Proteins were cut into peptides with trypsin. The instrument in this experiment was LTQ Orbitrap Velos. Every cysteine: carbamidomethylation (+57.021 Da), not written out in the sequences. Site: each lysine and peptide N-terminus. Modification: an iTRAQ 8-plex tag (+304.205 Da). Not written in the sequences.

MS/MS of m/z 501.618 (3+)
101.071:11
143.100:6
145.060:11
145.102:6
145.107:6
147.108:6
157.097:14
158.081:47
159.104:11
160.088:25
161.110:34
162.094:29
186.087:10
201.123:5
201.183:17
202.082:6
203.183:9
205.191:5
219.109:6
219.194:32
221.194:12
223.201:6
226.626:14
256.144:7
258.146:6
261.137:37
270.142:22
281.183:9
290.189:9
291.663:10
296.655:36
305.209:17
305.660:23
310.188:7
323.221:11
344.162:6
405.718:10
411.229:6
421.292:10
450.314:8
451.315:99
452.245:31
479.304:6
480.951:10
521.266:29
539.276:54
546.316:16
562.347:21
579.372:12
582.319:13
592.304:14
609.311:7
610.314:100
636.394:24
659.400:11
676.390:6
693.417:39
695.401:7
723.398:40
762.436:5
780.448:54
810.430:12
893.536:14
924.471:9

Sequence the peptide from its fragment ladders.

With a charge of 3+, the precursor at m/z 501.618 amounts to 1501.832 Da as a neutral molecule.

y series read C-terminus first; origin at water plus a proton (19.018):
y1 451.315: +432.297 = K(+304.21)
y2 579.372: +128.057 = Q
y3 636.394: +57.022 = G
y4 693.417: +57.023 = G
y5 780.448: +87.031 = S
y6 893.536: +113.088 = L/I
Subtract the last y ion from the whole peptide (MH+): 609.30 = residues left unassigned

The b ladder begins at 1.007 (a proton) and is read from the N-terminus:
b1 452.245: +451.238 = M(+15.99) with the terminal +304.21
b2 539.276: +87.031 = S
b3 610.314: +71.038 = A
b4 723.398: +113.084 = L/I
b5 810.430: +87.032 = S
b 924.471: +114.041 = maybe N, or G + G
Step from the final b ion to the whole peptide (MH+ - H2O): 560.36 = tentatively K(+304.21) + Q, order unknown

We match the spectrum to M(+15.99)SALSGGQK, calculated mass 1501.838 Da. These steps cannot tell L from I.

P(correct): 0.99
Annotated peaks: Q immonium (101.071); int(SG) (145.060); int(GQ) (186.087); int(LS) (201.123); int(SGG) (202.082); y2 2+ (290.189); cleaved tag (305.209); y3-NH3 2+ (310.188); y1 (451.315); b1 (452.245); b2-H2O (521.266); b2 (539.276); b3-CH4SO (546.316); y2-NH3 (562.347); y2 (579.372); a3 (582.319); b3-H2O (592.304); b3 (610.314); y3 (636.394); b4-CH4SO (659.400); y4-NH3 (676.390); y4 (693.417); a4 (695.401); b4 (723.398); y5-H2O (762.436); y5 (780.448); b5 (810.430); y6 (893.536); b7 (924.471)